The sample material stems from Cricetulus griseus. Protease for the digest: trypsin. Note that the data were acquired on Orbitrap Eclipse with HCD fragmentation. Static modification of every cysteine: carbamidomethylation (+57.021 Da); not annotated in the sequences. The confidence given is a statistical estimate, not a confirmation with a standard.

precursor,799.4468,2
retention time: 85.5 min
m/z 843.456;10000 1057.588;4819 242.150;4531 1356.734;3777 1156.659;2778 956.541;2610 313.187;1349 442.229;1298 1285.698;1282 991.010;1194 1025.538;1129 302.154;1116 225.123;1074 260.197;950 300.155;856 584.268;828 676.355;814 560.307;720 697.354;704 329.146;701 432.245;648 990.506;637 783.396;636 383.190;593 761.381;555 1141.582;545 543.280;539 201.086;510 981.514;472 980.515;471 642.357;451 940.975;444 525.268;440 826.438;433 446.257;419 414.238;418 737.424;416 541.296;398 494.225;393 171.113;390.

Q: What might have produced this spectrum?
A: LQAEVTLPSVQGDLK
Confidence in the match: 90%

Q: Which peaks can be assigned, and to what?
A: 260.20 -> y_2, 432.25 -> y_4, 560.31 -> y_5, 843.46 -> y_8, 956.54 -> y_9, 1057.59 -> y_10, 1156.66 -> y_11, 1285.70 -> y_12, 1356.73 -> y_13, 242.15 -> b_2, 313.19 -> b_3, 442.23 -> b_4, 541.30 -> b_5, 414.24 -> y_4-H2O, 543.28 -> y_5-NH3, 225.12 -> b_2-NH3, 737.42 -> b_7-H2O, 201.09 -> internal AE, 300.16 -> internal AEV, 329.15 -> internal QAE, 584.27 -> internal PSVQGD

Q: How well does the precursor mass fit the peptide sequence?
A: From the calculated m/z, 799.4434, an error of +4.2 ppm follows.

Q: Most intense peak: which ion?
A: m/z 843.456 is y_8: the last 8 residues (PSVQGDLK), charge 1+.